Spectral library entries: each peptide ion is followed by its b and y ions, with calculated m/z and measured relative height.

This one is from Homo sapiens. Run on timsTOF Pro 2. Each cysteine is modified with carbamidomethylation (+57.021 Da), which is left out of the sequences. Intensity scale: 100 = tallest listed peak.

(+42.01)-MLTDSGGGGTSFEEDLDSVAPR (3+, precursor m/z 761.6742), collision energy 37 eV
287.142 58 b2
343.209 100 y3
442.277 86 y4
503.217 96 b4
529.309 44 y5
644.336 81 y6
704.292 55 b7
757.420 64 y7
872.447 65 y8

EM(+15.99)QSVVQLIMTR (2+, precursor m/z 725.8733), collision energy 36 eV
405.144 75 b3
407.207 49 y3
520.291 60 y4
633.375 100 y5
690.313 45 b6
761.434 68 y6
860.502 58 y7
959.571 35 y8
1046.603 50 y9
1174.661 65 y10
1321.697 42 y11

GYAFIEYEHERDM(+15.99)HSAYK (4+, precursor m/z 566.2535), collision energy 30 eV
221.092 43 b2
292.129 45 b3
310.176 70 y2
381.213 51 y3
512.237 20 y8++
576.759 53 y9++
620.269 47 b10++
645.288 61 y10++
681.324 100 b6
709.810 48 y11++
752.340 43 y6
791.341 68 y12++
855.862 71 y13++
912.404 53 y14++
985.939 42 y15++

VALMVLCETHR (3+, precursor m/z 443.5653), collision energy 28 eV
284.197 61 b3
408.195 68 y6++
413.226 64 y3
415.237 17 b4
514.306 79 b5
542.268 63 y4
579.792 36 y9++
702.299 80 y5
815.383 100 y6
914.451 48 y7
916.463 42 b8
1045.492 49 y8

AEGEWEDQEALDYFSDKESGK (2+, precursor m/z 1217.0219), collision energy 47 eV
420.209 100 y4
548.304 80 y5
702.273 69 b6
750.363 69 y7
1060.495 80 y9
1074.401 64 b9
1359.643 45 y12

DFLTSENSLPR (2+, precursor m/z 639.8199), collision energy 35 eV
263.103 75 b2
272.172 93 y2
376.187 49 b3
385.256 37 y3
472.288 12 y4
477.234 82 b4
586.331 72 y5
715.373 60 y6
802.405 100 y7
807.352 15 b7
894.384 35 b8
903.453 48 y8
1016.537 35 y9

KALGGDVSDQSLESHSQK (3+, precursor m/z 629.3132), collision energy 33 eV
313.223 36 b3
499.262 25 y4
529.759 56 b11++
542.293 48 b6
586.294 100 y5
586.301 21 b12++
641.362 29 b7
715.337 57 y6
728.394 45 b8
806.384 48 b16++
828.421 28 y7
843.421 30 b9
843.900 34 y16++
879.419 39 y17++
915.453 28 y8
971.479 6 b10
1344.639 22 y12

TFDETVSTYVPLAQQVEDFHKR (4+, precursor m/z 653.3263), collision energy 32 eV
440.273 21 y3
587.341 27 y4
594.241 51 b5
629.320 34 y10++
685.862 22 y11++
693.309 34 b6
734.389 100 y12++
780.341 21 b7
783.923 26 y13++
831.411 25 y6
865.455 30 y14++
881.389 18 b8
915.979 28 y15++
930.479 17 y7
1058.538 21 y8
1059.553 18 y18++
1257.633 11 y10

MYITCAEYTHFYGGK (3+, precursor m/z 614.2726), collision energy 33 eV
261.156 72 y3
295.111 100 b2
354.677 84 y6++
405.201 59 y7++
408.195 72 b3
424.219 64 y4
571.287 34 y5
586.772 66 y10++
666.788 46 y11++
708.346 100 y6
717.311 81 y12++
773.853 63 y13++
809.394 49 y7
855.385 45 y14++
972.457 31 y8
1101.500 32 y9
1172.537 38 y10

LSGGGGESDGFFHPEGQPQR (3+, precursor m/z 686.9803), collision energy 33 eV
372.188 73 b5
400.230 73 y3
429.209 77 b6
558.252 61 b7
585.310 57 y5
650.315 82 y11++
751.345 99 y13++
760.311 83 b9
811.406 75 y7
815.866 37 y14++
817.332 67 b10
830.355 95 b17++
844.377 79 y15++
872.887 41 y16++
901.398 66 y17++
929.909 45 y18++
948.465 64 y8
964.401 98 b11
973.425 100 y19++
1095.533 58 y9
1299.623 56 y11